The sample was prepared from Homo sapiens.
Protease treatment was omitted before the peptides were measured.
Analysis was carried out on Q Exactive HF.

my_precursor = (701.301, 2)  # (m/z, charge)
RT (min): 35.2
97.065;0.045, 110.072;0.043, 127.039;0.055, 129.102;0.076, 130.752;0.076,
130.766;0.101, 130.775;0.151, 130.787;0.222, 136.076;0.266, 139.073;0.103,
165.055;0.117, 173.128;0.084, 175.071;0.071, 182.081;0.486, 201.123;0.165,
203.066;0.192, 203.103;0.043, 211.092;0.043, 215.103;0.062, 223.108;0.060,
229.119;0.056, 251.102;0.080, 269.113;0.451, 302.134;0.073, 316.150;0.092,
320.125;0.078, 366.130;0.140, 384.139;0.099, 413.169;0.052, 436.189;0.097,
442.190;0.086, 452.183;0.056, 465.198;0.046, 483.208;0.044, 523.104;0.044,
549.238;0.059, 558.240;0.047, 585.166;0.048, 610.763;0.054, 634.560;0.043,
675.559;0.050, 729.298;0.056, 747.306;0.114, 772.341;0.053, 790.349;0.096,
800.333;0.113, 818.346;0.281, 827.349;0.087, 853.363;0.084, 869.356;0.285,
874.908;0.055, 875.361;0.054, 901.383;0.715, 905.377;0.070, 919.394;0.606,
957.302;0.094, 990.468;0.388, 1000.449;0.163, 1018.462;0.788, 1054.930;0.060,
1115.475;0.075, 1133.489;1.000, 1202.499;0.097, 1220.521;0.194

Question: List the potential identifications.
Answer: EVDRSC[+57.0215]ATVDSY [0.99]

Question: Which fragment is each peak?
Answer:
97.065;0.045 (?), 110.072;0.043 (?), 127.039;0.055 (?), 129.102;0.076 (?), 130.752;0.076 (?),
130.766;0.101 (?), 130.775;0.151 (?), 130.787;0.222 (?), 136.076;0.266 (immonium Y), 139.073;0.103 (?),
165.055;0.117 (?), 173.128;0.084 (?), 175.071;0.071 (internal-DS-28), 182.081;0.486 (y1), 201.123;0.165 (a2),
203.066;0.192 (internal-DS), 203.103;0.043 (?), 211.092;0.043 (?), 215.103;0.062 (internal-VD), 223.108;0.060 (?),
229.119;0.056 (b2), 251.102;0.080 (y2-18), 269.113;0.451 (y2), 302.134;0.073 (internal-VDS), 316.150;0.092 (a3),
320.125;0.078 (?), 366.130;0.140 (y3-18), 384.139;0.099 (y3), 413.169;0.052 (?), 436.189;0.097 (?),
442.190;0.086 (?), 452.183;0.056 (?), 465.198;0.046 (y4-18), 483.208;0.044 (y4), 523.104;0.044 (?),
549.238;0.059 (?), 558.240;0.047 (b10-18^2+), 585.166;0.048 (?), 610.763;0.054 (b11^2+), 634.560;0.043 (?),
675.559;0.050 (?), 729.298;0.056 (b6-18), 747.306;0.114 (b6), 772.341;0.053 (?), 790.349;0.096 (a7),
800.333;0.113 (b7-18), 818.346;0.281 (b7), 827.349;0.087 (?), 853.363;0.084 (?), 869.356;0.285 (?),
874.908;0.055 (?), 875.361;0.054 (?), 901.383;0.715 (b8-18), 905.377;0.070 (?), 919.394;0.606 (b8),
957.302;0.094 (?), 990.468;0.388 (a9), 1000.449;0.163 (b9-18), 1018.462;0.788 (b9), 1054.930;0.060 (?),
1115.475;0.075 (b10-18), 1133.489;1.000 (b10), 1202.499;0.097 (b11-18), 1220.521;0.194 (b11)

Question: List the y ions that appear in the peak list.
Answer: y1, y2, y3 and y4.

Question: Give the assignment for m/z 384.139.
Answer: m/z 384.139 is y3: the last 3 residues (DSY), charge 1+.

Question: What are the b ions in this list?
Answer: b2, b6, b7, b8, b9, b10 and b11.